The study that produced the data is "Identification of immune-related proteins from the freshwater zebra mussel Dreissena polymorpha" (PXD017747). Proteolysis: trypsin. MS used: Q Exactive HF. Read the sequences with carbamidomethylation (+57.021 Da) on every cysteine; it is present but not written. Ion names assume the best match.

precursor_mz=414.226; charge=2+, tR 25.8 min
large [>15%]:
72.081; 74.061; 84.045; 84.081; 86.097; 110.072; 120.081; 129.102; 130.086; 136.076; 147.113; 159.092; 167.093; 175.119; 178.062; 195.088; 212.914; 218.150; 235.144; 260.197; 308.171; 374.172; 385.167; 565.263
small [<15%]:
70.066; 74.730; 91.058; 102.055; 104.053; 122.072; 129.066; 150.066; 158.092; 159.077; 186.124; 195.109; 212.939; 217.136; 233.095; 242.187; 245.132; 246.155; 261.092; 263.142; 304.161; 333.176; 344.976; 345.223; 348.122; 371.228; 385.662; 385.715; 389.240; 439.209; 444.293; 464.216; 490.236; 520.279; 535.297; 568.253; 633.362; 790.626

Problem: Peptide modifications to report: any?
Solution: No, nothing to report.

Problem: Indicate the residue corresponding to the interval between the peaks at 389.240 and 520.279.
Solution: The two peaks differ by 131.039; this matches methionine (M), residue mass 131.040.

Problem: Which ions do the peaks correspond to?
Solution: y1 (147.113), y2 (260.197), y3 (389.240), y4 (520.279), y5 (633.362), y6 2+ (385.715), b2 (195.088), b3 (308.171), b4 (439.209), b5 (568.253), y1-H2O (129.102), y1-NH3 (130.086), y2-H2O (242.187), y3-H2O (371.228), a2 (167.093), IME internal (374.172), immonium E-H2O (84.045), immonium K-NH3 (84.081), immonium L/I (86.097), immonium E (102.055), immonium M (104.053), immonium H (110.072)

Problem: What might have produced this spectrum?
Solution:
- GHIMELK | confident

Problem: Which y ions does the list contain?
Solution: y1, y2, y3, y4, y5 and y6.